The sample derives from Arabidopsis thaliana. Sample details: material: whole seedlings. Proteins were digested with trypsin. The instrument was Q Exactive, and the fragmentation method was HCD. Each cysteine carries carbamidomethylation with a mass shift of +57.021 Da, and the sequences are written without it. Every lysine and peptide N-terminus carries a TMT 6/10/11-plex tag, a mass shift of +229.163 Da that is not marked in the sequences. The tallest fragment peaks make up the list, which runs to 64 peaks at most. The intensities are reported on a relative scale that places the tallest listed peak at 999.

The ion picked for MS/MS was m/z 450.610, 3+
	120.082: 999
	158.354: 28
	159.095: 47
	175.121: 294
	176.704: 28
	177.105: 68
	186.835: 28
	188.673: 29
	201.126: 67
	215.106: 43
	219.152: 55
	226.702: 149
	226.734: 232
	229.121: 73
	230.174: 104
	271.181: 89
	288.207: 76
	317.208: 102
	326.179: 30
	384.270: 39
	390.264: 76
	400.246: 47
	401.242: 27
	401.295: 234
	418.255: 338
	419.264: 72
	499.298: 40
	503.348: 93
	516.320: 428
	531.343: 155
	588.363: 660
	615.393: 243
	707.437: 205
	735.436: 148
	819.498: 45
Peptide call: STLGFVDLLR
Est. probability: 0.99
Mods: only the fixed ones
Calculated mass: 1348.7917 Da
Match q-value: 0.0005
Organism: Arabidopsis thaliana
Precursor neutral mass: 1348.808 Da
Explained peaks:
	120.082: 999 <F immonium>
	158.354: 28 <none>
	159.095: 47 <none>
	175.121: 294 <y1>
	176.704: 28 <none>
	177.105: 68 <none>
	186.835: 28 <none>
	188.673: 29 <none>
	201.126: 67 <internal-DL-CO>
	215.106: 43 <internal-VD>
	219.152: 55 <none>
	226.702: 149 <none>
	226.734: 232 <none>
	229.121: 73 <internal-DL>
	230.174: 104 <intact tag>
	271.181: 89 <y2-NH3>
	288.207: 76 <y2>
	317.208: 102 <b1>
	326.179: 30 <none>
	384.270: 39 <y3-NH3>
	390.264: 76 <a2>
	400.246: 47 <b2-H2O>
	401.242: 27 <y7-H2O(2+)>
	401.295: 234 <y3>
	418.255: 338 <b2>
	419.264: 72 <b2 13C>
	499.298: 40 <y4-NH3>
	503.348: 93 <a3>
	516.320: 428 <y4>
	531.343: 155 <b3>
	588.363: 660 <b4>
	615.393: 243 <y5>
	707.437: 205 <a5>
	735.436: 148 <b5>
	819.498: 45 <y7>